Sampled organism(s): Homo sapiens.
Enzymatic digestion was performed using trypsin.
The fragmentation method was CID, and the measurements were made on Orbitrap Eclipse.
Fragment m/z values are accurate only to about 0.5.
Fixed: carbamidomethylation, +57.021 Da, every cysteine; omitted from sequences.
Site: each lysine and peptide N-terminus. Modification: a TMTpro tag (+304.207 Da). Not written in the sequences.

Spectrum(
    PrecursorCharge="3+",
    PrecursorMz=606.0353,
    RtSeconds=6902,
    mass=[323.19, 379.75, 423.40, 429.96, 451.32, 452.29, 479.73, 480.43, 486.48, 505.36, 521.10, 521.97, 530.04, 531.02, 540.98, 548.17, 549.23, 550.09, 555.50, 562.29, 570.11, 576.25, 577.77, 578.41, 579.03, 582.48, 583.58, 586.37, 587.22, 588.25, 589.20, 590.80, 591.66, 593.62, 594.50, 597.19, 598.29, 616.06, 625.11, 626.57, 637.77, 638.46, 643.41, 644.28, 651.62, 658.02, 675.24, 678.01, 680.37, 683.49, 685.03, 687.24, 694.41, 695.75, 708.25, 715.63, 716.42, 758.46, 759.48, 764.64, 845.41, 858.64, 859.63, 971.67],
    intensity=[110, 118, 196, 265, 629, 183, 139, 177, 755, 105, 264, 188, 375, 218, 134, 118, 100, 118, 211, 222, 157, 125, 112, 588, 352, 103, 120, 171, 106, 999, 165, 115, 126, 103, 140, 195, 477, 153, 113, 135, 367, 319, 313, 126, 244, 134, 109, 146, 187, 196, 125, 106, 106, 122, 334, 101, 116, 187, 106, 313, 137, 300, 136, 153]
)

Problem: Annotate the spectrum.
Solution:
mz,ion
451.32,y(1)
598.29,y(2)
758.46,y(3)
845.41,y(4)
479.73,y(5)²⁺
643.41,y(8)²⁺
858.64,b(5)
429.96,b(5)²⁺
971.67,b(6)
486.48,b(6)²⁺
530.04,b(7)²⁺
683.49,b(9)²⁺
452.29,y(1) 13C
859.63,b(5) 13C

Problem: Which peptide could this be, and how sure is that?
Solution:
* ILDLVISCFK (confident)